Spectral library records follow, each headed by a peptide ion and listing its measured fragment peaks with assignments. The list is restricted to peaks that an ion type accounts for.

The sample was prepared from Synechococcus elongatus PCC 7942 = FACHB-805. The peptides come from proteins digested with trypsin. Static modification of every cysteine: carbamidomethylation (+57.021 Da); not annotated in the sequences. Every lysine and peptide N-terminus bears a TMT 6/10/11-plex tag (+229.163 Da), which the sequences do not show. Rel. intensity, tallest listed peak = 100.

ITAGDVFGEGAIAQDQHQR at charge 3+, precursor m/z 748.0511
110.072 = 10% "H immonium"; 120.081 = 79% "F immonium"; 175.119 = 13% "y1"
187.072 = 15% "internal GE"; 205.097 = 7% "internal FG"; 230.170 = 30% "tag ion"
244.093 = 13% "internal QD"; 303.178 = 9% "y2"; 315.130 = 5% "internal AQD"
334.139 = 5% "internal FGE"; 343.254 = 11% "b1"; 440.236 = 6% "y3"
441.712 = 5% "y7++"; 444.302 = 7% "b2"; 515.340 = 8% "b3"
551.267 = 4% "y4-NH3"; 568.295 = 27% "y4"; 572.361 = 6% "b4"
683.322 = 12% "y5"; 687.388 = 100% "b5"; 758.462 = 5% "a6"
786.456 = 68% "b6"; 794.353 = 5% "y6-NH3"; 811.381 = 15% "y6"
865.391 = 7% "y7-NH3"; 882.418 = 49% "y7"; 933.525 = 18% "b7"
990.546 = 12% "b8"; 995.501 = 16% "y8"; 1066.538 = 5% "y9"
1119.589 = 5% "b9"; 1123.561 = 19% "y10"; 1176.610 = 7% "b10"
1247.648 = 8% "b11"; 1309.625 = 11% "y12"; 1456.694 = 4% "y13"
Estimated probability: 99%

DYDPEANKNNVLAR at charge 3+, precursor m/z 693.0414
112.087 = 5% "R-NH3 immonium"; 136.076 = 4% "Y immonium"; 158.093 = 6% "y1-NH3"
175.119 = 28% "y1"; 199.108 = 4% "internal PE-CO"; 227.103 = 4% "internal PE"
229.130 = 4% "y2-NH3"; 230.170 = 45% "tag ion"; 246.156 = 5% "y2"
342.214 = 3% "y3-NH3"; 345.197 = 19% "b1"; 359.240 = 4% "y3"
480.267 = 5% "a2"; 508.261 = 8% "b2"; 614.869 = 14% "y9++"
623.288 = 100% "b3"; 686.396 = 5% "y6"; 687.369 = 5% "precursor-NH3+++"
719.405 = 9% "y11-NH3++"; 727.918 = 87% "y11++"; 753.386 = 5% "b9++"
810.408 = 12% "b10++"; 810.908 = 14% "b10++ M+1"; 849.382 = 9% "b5"
859.941 = 6% "b11++"; 866.958 = 6% "y13++"
Estimated probability: 99%

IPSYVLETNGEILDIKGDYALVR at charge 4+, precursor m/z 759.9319
136.076 = 66% "Y immonium"; 158.093 = 8% "y1-NH3"; 175.119 = 42% "y1"
185.092 = 7% "internal PS"; 201.124 = 6% "internal LD-CO"; 215.139 = 8% "internal LE-CO"
229.119 = 6% "internal LD"; 230.170 = 77% "tag ion"; 243.134 = 12% "internal LE"
301.114 = 7% "internal NGE"; 315.259 = 13% "a1"; 343.254 = 51% "b1"
509.329 = 8% "b3-H2O"; 527.339 = 22% "b3"; 575.843 = 9% "y8++"
621.372 = 39% "y5"; 632.390 = 18% "y9++"; 662.407 = 19% "a4"
672.391 = 9% "b4-H2O"; 689.898 = 18% "y10++"; 690.402 = 100% "b4"
746.440 = 28% "y11++"; 789.471 = 79% "b5"; 793.422 = 11% "y7"
802.981 = 20% "y12++"; 867.504 = 7% "y13++"; 896.014 = 22% "y14++"
902.556 = 17% "b6"; 953.037 = 15% "y15++"; 1003.560 = 15% "y16++"
1031.599 = 11% "b7"; 1150.678 = 6% "y8"; 1378.793 = 8% "y10"
1491.871 = 7% "y11"
Estimated probability: 99%

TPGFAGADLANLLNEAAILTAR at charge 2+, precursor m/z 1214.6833
120.081 = 15% "F immonium"; 158.093 = 6% "y1-NH3"; 175.119 = 35% "y1"
230.170 = 100% "tag ion"; 302.150 = 10% "internal PGF"; 303.223 = 48% "a1"
331.218 = 72% "b1"; 347.203 = 7% "y3"; 460.288 = 8% "y4"
485.293 = 9% "b3"; 604.366 = 12% "a4"; 632.361 = 15% "b4"
703.396 = 9% "b5"; 715.448 = 16% "y7"; 946.486 = 21% "b8"
958.534 = 10% "y9"; 1071.616 = 9% "y10"; 1184.704 = 9% "y11"
1206.173 = 8% "precursor-NH3++"; 1244.650 = 7% "b11"; 1298.746 = 10% "y12"
1369.784 = 13% "y13"; 1482.865 = 25% "y14"; 1483.869 = 28% "y14 M+1"
1597.884 = 7% "y15"; 1725.954 = 15% "y17"; 1796.995 = 8% "y18"
1797.996 = 12% "y18 M+1"; 2098.137 = 22% "y21"
Estimated probability: 99%